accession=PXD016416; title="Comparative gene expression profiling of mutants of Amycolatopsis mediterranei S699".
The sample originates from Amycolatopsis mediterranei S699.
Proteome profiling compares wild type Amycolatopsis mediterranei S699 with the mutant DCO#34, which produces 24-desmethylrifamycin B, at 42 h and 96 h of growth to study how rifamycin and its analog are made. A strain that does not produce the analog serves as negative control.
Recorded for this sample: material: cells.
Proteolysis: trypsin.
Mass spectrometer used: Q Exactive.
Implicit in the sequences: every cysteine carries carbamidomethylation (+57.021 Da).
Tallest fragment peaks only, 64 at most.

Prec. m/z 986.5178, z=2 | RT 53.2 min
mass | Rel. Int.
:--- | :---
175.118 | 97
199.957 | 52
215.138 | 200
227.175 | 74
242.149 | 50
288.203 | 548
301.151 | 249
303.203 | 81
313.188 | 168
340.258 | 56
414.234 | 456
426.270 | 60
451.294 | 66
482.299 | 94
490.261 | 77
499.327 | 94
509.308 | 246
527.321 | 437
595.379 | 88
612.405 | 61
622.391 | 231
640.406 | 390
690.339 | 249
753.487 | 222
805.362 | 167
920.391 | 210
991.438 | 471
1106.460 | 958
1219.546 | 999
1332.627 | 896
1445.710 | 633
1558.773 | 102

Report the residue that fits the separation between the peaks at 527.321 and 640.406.
Taking the difference yields 113.085, in agreement with leucine or isoleucine (L/I), residue mass 113.084.

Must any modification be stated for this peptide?
No reportable modification.

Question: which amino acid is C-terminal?
Residue: arginine (R).

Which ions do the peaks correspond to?
175.118 [y1]; 288.203 [y2]; 490.261 [y4]; 690.339 [y6]; 805.362 [y7]; 920.391 [y8]; 991.438 [y9]; 1106.460 [y10]; 1219.546 [y11]; 1332.627 [y12]; 1445.710 [y13]; 1558.773 [y14]; 215.138 [b2]; 414.234 [b4]; 527.321 [b5]; 640.406 [b6]; 753.487 [b7]; 509.308 [b5-H2O]; 622.391 [b6-H2O]; 499.327 [a5]; 612.405 [a6]; 227.175 [internal LL]; 242.149 [internal QL]; 301.151 [internal TAQ]; 313.188 [internal AQL]; 340.258 [internal LLL]; 426.270 [internal AQLL]

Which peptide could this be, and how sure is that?
ITAQLLLLDADDAESDIR
Probability correct: 99%

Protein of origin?
ATP-dependent Clp protease proteolytic subunit (clpP, A0A9R0UC01), residues 45 to 62.

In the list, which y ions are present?
y1, y2, y4, y6, y7, y8, y9, y10, y11, y12, y13 and y14.

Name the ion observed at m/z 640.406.
m/z 640.406 represents b6, namely the first 6 residues (ITAQLL), charge 1+.

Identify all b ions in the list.
b2, b4, b5, b6 and b7.